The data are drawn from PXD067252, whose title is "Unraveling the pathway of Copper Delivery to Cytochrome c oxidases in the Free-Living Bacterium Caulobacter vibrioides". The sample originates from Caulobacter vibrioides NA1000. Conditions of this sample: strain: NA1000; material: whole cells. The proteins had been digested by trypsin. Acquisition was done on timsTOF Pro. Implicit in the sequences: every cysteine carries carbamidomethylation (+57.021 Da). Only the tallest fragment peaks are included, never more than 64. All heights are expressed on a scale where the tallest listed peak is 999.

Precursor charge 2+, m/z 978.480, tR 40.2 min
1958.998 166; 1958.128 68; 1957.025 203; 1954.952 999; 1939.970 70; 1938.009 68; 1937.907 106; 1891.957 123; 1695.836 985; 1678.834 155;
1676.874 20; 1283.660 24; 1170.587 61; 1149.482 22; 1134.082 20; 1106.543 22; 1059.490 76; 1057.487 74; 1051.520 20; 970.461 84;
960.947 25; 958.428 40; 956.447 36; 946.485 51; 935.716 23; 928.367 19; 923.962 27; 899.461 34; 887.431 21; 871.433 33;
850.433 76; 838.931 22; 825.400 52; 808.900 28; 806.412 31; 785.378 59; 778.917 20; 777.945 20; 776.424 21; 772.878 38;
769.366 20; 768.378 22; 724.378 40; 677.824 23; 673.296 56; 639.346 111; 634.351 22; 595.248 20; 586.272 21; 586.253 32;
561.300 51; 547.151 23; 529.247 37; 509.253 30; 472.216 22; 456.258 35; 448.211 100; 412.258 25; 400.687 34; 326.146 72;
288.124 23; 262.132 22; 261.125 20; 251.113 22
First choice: LM(+15.99)PNGGSLITMTYLGSER
Confidence: weak, 50%
Competing matches: IM(+15.99)PNGGSLITMTYLGSER [weak, 50%]
Observed mass: 1954.945 Da
Annotation (best match): 1695.84 -> y(16); 1678.83 -> y(16)-NH3; 448.21 -> y(4); 1057.49 -> y(9); 326.15 -> internal PNGG; 1170.59 -> y(10); 673.30 -> b(7); 825.40 -> y(7); 561.30 -> y(5); 946.49 -> precursor-CH4SO++; 529.25 -> b(5); 956.45 -> y(8); 899.46 -> b(9); 1283.66 -> y(11); 768.38 -> b(8)-H2O; 472.22 -> b(4); 586.27 -> b(6); 261.13 -> b(2); 769.37 -> b(8)-NH3